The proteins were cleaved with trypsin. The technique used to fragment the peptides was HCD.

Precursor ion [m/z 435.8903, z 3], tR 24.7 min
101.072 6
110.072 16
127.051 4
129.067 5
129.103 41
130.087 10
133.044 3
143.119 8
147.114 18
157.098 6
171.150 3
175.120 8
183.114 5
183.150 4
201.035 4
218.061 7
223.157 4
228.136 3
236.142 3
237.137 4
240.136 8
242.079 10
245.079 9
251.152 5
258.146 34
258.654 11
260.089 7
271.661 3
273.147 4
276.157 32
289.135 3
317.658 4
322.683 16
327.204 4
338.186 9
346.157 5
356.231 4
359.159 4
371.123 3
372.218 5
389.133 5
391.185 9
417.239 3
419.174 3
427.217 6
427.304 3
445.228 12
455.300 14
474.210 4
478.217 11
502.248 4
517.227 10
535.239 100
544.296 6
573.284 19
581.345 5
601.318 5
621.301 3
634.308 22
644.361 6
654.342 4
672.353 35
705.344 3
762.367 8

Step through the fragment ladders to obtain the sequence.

With m/z 435.8903 and charge 3+, the precursor has a neutral mass of 1304.649 Da.

For the y series, read from the C-terminus and start from water plus a proton (19.018):
y1 147.114: +128.096 = K
y2 276.157: +129.043 = E
y3 391.185: +115.028 = D
y4 478.217: +87.032 = S
y5 535.239: +57.022 = G
y6 634.308: +99.069 = V
y7 705.344: +71.036 = A
y8 762.367: +57.023 = G
The whole peptide (MH+) lies 543.29 above the last y ion, matching a gap, not read here

Series: b; read from: N-terminus; start: a proton (1.007):
b2 218.061: +217.054 = perhaps C(+57.02) + G (order unknown)
b3 346.157: +128.096 = K
b4 445.228: +99.071 = V
b5 544.296: +99.068 = V
b6 601.318: +57.022 = G
b7 672.353: +71.035 = A

So far the sequence reads [217.054 Da]KVVGAVGSDEK, with masses in place of the unread parts.

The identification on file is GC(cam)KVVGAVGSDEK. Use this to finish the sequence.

Gap 217.054 -> GC(cam) (217.052)
Calculated mass 1304.639 Da; observed 1304.649 Da.

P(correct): 99%
Assigned peaks: 101.072 is internal GA-CO | 129.067 is internal GA | 129.103 is y(1)-H2O | 130.087 is y(1)-NH3 | 133.044 is imm C(cam) | 147.114 is y(1) | 157.098 is internal VG | 218.061 is b(2) | 228.136 is internal VGA | 242.079 is internal GSD-H2O | 245.079 is internal DE | 258.146 is y(2)-H2O | 260.089 is internal GSD | 276.157 is y(2) | 289.135 is internal C(cam)K | 317.658 is y(6)(2+) | 327.204 is internal VVGA | 346.157 is b(3) | 359.159 is internal VGSD | 389.133 is internal GSDE | 391.185 is y(3) | 427.217 is b(4)-H2O | 445.228 is b(4) | 478.217 is y(4) | 517.227 is y(5)-H2O | 535.239 is y(5) | 544.296 is b(5) | 601.318 is b(6) | 634.308 is y(6) | 644.361 is a(7) | 654.342 is b(7)-H2O | 672.353 is b(7) | 705.344 is y(7) | 762.367 is y(8)